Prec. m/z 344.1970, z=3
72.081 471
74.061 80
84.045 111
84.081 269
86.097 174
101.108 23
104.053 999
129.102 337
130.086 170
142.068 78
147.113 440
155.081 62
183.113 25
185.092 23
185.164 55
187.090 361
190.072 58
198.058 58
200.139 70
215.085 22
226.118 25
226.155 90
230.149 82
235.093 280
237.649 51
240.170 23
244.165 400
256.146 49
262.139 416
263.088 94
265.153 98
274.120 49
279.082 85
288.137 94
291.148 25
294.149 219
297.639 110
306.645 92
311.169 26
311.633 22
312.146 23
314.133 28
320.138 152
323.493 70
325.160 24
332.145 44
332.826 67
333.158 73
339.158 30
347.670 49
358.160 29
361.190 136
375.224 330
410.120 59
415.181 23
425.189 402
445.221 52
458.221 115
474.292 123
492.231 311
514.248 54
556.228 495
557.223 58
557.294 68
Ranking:
1. AKEEVVIDK, 99%
Formula: C45H79N11O16
Calculated mass: 1029.5706 Da
Precursor mass error: -1.4 ppm
Cleavages seen: 6 of 8
Source protein: Uncharacterized protein (PSYICH_LOCUS10994, A0A9P0D3R4)
Protein's organism: Psylliodes chrysocephalus
Observed mass: 1029.569 Da
Residues the ladder does not order: A1-K2
Labelled peaks:
* 72.081 = imm(V)
* 147.113 = y1
* 262.139 = y2
* 129.102 = y1-18
* 375.224 = y3
* 84.081 = imm(K-17)
* 86.097 = imm(L/I)
* 130.086 = y1-17
* 474.292 = y4
* 458.221 = b4
* 84.045 = imm(E-18)
* 74.061 = y1^2+
* 200.139 = b2
* 557.294 = b5
* 237.649 = y4^2+
* 358.160 = int. EEV
* 311.169 = b3-18
* 183.113 = b2-17
* 101.108 = imm(K)

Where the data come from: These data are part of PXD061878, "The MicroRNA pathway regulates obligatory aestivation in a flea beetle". Species of origin: Psylliodes chrysocephalus. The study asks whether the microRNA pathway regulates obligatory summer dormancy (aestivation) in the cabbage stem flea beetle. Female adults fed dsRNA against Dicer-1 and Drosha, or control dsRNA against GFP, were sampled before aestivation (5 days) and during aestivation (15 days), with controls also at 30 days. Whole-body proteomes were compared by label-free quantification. Sample conditions: material: whole body, adult females (pool of 4). Peptides were generated by digestion with trypsin. Fragmentation by HCD; spectra measured on Q Exactive.